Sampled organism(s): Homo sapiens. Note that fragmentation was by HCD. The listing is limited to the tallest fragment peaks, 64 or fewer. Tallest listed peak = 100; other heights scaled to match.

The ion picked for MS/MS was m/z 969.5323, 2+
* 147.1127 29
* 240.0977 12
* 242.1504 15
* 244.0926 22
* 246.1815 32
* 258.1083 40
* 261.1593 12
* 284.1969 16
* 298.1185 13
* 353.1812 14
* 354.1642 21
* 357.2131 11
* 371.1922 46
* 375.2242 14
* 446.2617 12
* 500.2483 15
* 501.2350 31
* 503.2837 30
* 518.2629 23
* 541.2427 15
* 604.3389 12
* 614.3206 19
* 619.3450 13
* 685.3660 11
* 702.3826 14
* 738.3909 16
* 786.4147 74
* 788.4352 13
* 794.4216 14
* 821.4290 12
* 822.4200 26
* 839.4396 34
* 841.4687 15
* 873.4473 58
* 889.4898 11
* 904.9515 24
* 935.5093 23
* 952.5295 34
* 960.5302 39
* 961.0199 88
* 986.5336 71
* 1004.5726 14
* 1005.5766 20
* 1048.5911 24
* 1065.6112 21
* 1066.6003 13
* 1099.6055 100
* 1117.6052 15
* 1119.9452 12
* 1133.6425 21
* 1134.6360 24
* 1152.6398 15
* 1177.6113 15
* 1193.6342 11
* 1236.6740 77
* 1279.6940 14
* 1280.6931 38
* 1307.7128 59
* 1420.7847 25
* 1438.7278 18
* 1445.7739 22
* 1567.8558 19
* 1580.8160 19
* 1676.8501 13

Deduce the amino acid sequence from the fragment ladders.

Since the precursor at m/z 969.5323 has charge 2+, its neutral mass is 1937.050 Da.

y-ion ladder, read starting at the C-terminus, from H2O plus a proton (19.018):
y1 147.1127: +128.0949 = K
y2 246.1815: +99.0688 = V
y3 375.2242: +129.0427 = E
y4 446.2617: +71.0375 = A
y5 503.2837: +57.0220 = G
y7 786.4147: +283.1310 = a gap that could be P + W
y8 873.4473: +87.0326 = S
y9 986.5336: +113.0863 = L/I
y10 1099.6055: +113.0719 = L/I
y11 1236.6740: +137.0685 = H
y12 1307.7128: +71.0388 = A
y13 1420.7847: +113.0719 = L/I
y14 1567.8558: +147.0711 = F
From: last y ion; to: whole peptide (MH+); difference: 370.20 = a gap that this step does not resolve

b ions: N-terminus first, starting mass one proton (1.007):
b2 258.1083: +257.1010 = a gap that could be A + W, or C(+57.02) + P, or E + Q
b3 371.1922: +113.0839 = L/I
b4 518.2629: +147.0707 = F
b6 702.3826: +184.1197 = a gap that could be A + L/I
b7 839.4396: +137.0570 = H
b8 952.5295: +113.0899 = L/I
b9 1065.6112: +113.0817 = L/I
b10 1152.6398: +87.0286 = S

So far the sequence reads [257.1010 Da]LFLAHLLS[283.1310 Da]GAEVK, with masses in place of the unread parts. Each L may be isoleucine.

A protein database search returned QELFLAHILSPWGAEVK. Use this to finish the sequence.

QE weighs 257.101, for the gap of 257.1010.
PW weighs 283.132, for the gap of 283.1310.
Peptide mass: 1937.041 Da (calculated).

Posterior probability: 0.99
Fragment ions:
147.11  y1
240.10  b2-H2O
246.18  y2
258.11  b2
261.16  int LF
353.18  b3-H2O
354.16  b3-NH3
357.21  y3-H2O
371.19  b3
375.22  y3
446.26  y4
500.25  b4-H2O
501.24  b4-NH3
503.28  y5
518.26  b4
541.24  int PWGAE
614.32  b5-NH3
702.38  b6
738.39  b13-NH3^2
786.41  y7
821.43  b7-H2O
822.42  b7-NH3
839.44  b7
873.45  y8
935.51  b8-NH3
952.53  b8
960.53  p-H2O^2
961.02  p-NH3^2
986.53  y9
1048.59  b9-NH3
1065.61  b9
1099.61  y10
1134.64  b10-H2O
1152.64  b10
1236.67  y11
1307.71  y12
1420.78  y13
1567.86  y14